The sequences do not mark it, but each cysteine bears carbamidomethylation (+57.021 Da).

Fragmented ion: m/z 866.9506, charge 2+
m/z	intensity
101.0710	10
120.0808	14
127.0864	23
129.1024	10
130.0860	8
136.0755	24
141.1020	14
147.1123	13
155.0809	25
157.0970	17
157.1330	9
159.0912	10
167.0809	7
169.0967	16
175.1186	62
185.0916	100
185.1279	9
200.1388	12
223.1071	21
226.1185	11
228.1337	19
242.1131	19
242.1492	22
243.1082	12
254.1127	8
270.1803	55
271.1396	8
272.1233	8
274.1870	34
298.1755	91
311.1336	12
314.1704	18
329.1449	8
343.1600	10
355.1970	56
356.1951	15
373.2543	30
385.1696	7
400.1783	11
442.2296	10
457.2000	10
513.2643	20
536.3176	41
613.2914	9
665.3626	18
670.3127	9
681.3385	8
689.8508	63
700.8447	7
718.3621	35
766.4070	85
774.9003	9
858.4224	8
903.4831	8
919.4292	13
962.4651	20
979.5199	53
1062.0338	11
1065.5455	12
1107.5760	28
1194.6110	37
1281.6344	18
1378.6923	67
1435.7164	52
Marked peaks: 175.1186 [y1 +R]; 274.1870 [y2 +V]; 373.2543 [y3 +V]; 536.3176 [y4 +Y]; 665.3626 [y5 +E]; 766.4070 [y6 +T]; 979.5199 [y8 +NV]; 1107.5760 [y9 +Q]; 1194.6110 [y10 +S]; 1281.6344 [y11 +S]; 1378.6923 [y12 +P]; 689.8508 [y12^2]; 1435.7164 [y13 +G]; 718.3621 [y13^2]; 774.9003 [y14^2 +L]; 185.0916 [b2 +(+42.01)-AA]; 298.1755 [b3 +L]; 355.1970 [b4 +G]; 681.3385 [y12-NH3^2]; 167.0809 [b2-H2O]; 157.0970 [a2]; 270.1803 [a3]; 127.0864 [int GP-CO]; 155.0809 [int GP]; 157.1330 [int AL-CO]; 185.1279 [int AL]; 242.1131 [int GPS]; 242.1492 [int ALG]; 243.1082 [int QN]; 254.1127 [int PSS-H2O]; 272.1233 [int PSS]; 329.1449 [int GPSS]; 613.2914 [int PSSQNV]; 101.0710 [imm(Q)]; 136.0755 [imm(Y)]
Proposed sequence: (+42.01)-AALGPSSQNVTEYVVR
Certainty: 0.99
Could also be: none
Intensity explained: 76% | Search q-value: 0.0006 | Protein match: General transcription factor IIF subunit 1 (GTF2F1, P35269) | Species: Homo sapiens | Observed mass: 1731.887 Da

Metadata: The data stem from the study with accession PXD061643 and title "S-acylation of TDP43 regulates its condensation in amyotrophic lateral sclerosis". organism=Homo sapiens. Sample conditions: strain: SH-SY5Y; material: cells; genotype: TurboID-TDP43 C244A mutant; extract: streptavidin pull-down. Cleavage enzyme: trypsin. Acquisition details: instrument Q Exactive, fragmentation HCD.